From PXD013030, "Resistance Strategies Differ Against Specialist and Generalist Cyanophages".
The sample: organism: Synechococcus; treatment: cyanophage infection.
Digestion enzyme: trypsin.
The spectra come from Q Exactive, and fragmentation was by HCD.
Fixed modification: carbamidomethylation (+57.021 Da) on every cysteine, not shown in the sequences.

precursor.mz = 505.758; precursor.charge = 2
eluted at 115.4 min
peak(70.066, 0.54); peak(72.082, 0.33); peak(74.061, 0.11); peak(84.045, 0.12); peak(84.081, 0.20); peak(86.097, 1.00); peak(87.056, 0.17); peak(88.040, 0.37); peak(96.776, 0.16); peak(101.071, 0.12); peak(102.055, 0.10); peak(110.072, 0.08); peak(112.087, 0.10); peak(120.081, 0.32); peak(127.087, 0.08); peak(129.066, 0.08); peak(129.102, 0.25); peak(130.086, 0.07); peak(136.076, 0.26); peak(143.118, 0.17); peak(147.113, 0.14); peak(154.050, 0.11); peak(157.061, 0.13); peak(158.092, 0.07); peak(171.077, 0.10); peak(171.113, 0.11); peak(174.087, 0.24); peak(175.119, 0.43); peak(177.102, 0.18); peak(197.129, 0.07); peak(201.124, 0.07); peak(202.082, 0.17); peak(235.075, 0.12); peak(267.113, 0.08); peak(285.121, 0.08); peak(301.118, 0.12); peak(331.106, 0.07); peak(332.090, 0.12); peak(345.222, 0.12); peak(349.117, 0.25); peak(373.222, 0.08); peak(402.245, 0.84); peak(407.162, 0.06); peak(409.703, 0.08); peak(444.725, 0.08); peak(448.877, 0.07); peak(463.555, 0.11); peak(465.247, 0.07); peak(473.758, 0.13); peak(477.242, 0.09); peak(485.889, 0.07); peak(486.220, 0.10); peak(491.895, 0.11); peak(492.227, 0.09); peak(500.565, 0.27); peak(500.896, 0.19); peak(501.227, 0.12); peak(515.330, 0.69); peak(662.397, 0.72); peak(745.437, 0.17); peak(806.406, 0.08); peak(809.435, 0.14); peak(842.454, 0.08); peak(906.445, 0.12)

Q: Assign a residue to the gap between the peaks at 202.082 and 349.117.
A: A difference of 147.035 is observed; it matches methionine (M) with oxidation, residue mass 147.035.

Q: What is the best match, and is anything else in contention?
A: NSM(+15.99)FLGGLR - very strong, 99%

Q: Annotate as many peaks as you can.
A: Imm-L/I (86.10); a1 (87.06); Imm-R-NH3 (112.09); Imm-F (120.08); int LG-CO (143.12); y1-NH3 (158.09); int LG (171.11); a2 (174.09); y1 (175.12); b2 (202.08); int SM(+15.99) (235.08); b3-CH4SO (285.12); b3-H2O (331.11); b3-NH3 (332.09); y3 (345.22); b3 (349.12); y4 (402.25); parent-CH4SO(2+) (473.76); y5 (515.33); y6 (662.40); y7-CH4SO (745.44); y7 (809.44)